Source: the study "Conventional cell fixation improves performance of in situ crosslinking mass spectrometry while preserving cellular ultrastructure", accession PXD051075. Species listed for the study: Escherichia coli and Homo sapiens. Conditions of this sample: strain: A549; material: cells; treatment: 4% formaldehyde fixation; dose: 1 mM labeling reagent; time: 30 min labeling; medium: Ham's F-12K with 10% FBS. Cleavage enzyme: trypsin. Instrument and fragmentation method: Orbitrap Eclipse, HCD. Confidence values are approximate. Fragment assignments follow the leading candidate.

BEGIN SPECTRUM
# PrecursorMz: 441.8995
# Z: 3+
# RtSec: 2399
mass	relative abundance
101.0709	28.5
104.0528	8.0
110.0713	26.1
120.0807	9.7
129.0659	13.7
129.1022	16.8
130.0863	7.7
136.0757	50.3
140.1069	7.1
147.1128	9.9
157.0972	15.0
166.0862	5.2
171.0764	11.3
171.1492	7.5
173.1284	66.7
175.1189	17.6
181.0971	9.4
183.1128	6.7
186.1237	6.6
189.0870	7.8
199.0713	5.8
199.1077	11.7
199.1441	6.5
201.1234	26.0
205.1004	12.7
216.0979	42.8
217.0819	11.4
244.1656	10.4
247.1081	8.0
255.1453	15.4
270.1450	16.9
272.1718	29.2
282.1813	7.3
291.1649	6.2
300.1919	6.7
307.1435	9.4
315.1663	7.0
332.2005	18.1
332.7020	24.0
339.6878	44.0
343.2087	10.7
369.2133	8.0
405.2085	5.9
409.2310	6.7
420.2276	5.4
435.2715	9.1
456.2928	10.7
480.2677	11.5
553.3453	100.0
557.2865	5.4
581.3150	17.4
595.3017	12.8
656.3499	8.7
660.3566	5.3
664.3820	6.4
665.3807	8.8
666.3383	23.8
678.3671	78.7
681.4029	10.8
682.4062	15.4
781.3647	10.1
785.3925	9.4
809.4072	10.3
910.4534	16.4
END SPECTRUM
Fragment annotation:
678.37,y6
339.69,y6^2
216.10,b2
272.17,y2
110.07,immonium H
175.12,y1
581.32,y5
270.15,int PTA
910.45,y8
255.15,y2-NH3
480.27,y4
809.41,y7
104.05,immonium M
282.18,int VVT-H2O
315.17,b3
300.19,int VVT
409.23,y3
291.16,y5^2
405.21,y7^2
199.07,b2-NH3
660.36,y6-H2O
Top hit: TNVVTMPTAHPR, probability 99%
Mods: none
Molecular formula: C56H94N18O17S
Calculated mass: 1322.6765 Da
Bond coverage: 10 of 11
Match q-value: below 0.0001
Taxon: Homo sapiens
Observed mass: 1322.677 Da
Further peaks fit a co-eluting peptide: SLQPLAPR, charge 2, m/z 441.26; its peaks: b2 201.12, y3 343.21, y4 456.29, y5 553.35, y6 681.40